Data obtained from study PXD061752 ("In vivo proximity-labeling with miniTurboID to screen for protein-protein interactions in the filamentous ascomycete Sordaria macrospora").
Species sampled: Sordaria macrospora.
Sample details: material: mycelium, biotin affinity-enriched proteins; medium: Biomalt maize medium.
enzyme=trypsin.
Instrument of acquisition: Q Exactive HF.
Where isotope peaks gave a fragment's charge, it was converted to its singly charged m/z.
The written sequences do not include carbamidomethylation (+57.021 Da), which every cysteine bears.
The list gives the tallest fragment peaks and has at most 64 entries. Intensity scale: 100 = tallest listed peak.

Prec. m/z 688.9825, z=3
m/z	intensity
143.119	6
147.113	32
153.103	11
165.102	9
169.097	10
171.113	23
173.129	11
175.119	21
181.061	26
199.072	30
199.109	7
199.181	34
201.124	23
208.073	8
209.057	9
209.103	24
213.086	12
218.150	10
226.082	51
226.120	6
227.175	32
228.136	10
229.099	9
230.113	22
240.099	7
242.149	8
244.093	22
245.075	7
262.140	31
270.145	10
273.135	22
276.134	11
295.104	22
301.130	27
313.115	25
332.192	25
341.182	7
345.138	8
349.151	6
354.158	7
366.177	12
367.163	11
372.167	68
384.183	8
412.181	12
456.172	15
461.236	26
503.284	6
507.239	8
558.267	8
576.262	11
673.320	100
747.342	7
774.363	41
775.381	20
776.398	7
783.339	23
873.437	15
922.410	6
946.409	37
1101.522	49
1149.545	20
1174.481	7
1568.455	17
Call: ENSVYAHYPMVTPDENAK (prob. 0.99)
Monoisotopic mass: 2063.9259 Da
Mass error: -0.1 ppm
Explained intensity: 59%
Protein: Linoleate diol synthase (SMACR_09193, A0A8S9A3N1)
Position in protein: 671-688
Precursor neutral mass: 2063.926 Da
Order taken from the database: E1-N2, S3-Y8, P9-M10
Matched peaks:
m/z 147.11: y1
m/z 218.15: y2
m/z 332.19: y3
m/z 461.24: y4
m/z 576.26: y5
m/z 673.32: y6
m/z 774.36: y7
m/z 873.44: y8
m/z 1101.52: y10
m/z 244.09: b2
m/z 201.12: y2-17
m/z 226.08: b2-18
m/z 313.12: b3-18
m/z 412.18: b4-18
m/z 783.34: b7-18
m/z 946.41: b8-18
m/z 171.11: internal TP-28
m/z 199.11: internal TP
m/z 209.10: internal AH
m/z 213.09: internal PD
m/z 229.10: internal PM
m/z 245.08: internal DE
m/z 273.14: internal HY-28
m/z 301.13: internal HY
m/z 372.17: internal YAH
m/z 456.17: internal PDEN